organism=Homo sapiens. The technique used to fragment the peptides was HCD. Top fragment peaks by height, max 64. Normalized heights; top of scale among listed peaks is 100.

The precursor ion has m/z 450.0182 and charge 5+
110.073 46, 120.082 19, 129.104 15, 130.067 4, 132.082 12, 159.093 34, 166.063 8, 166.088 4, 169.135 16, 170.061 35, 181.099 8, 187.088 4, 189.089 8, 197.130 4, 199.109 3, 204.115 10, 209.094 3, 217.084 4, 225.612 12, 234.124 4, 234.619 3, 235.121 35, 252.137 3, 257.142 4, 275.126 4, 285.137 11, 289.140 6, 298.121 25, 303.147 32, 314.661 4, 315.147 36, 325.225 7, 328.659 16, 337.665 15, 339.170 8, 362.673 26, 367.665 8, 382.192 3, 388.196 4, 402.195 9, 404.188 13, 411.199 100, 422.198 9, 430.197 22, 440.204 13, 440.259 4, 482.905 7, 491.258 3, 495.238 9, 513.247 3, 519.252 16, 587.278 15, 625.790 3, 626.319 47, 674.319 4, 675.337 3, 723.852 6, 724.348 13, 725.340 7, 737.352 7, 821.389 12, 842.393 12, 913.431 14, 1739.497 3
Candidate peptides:
#1 WQPTASEPVKDADPHFHHF (confidence 99%)
PTMs: none | Chemical formula: C104H140N28O29 | Precursor mass error: +9.1 ppm | Cleavages seen: 11 of 18 | Taxon: Homo sapiens | Measured neutral mass: 2245.055 Da
What each peak is:
imm. H 110.07
imm. F 120.08
imm. W 159.09
y(1)+ 166.09
internal-PV-CO 169.14
internal-PT-H2O 181.10
internal-SE-CO 189.09
internal-PV 197.13
internal-PT 199.11
internal-SE 217.08
internal-PH 235.12
internal-HH 275.13
y(2)-H2O+ 285.14
b(2)-NH3+ 298.12
y(2)+ 303.15
b(2)+ 315.15
internal-PVK 325.23
y(5)++ 362.67
internal-PHF 382.19
y(6)++ 411.20
y(3)-H2O+ 422.20
internal-KDAD 430.20
y(3)+ 440.20
y(12)+++ 482.91
b(4)-H2O+ 495.24
b(4)+ 513.25
internal-PHFH 519.25
y(4)+ 587.28
y(10)++ 625.79
internal-PVKDAD 626.32
y(11)++ 675.34
y(12)++ 723.85
y(6)+ 821.39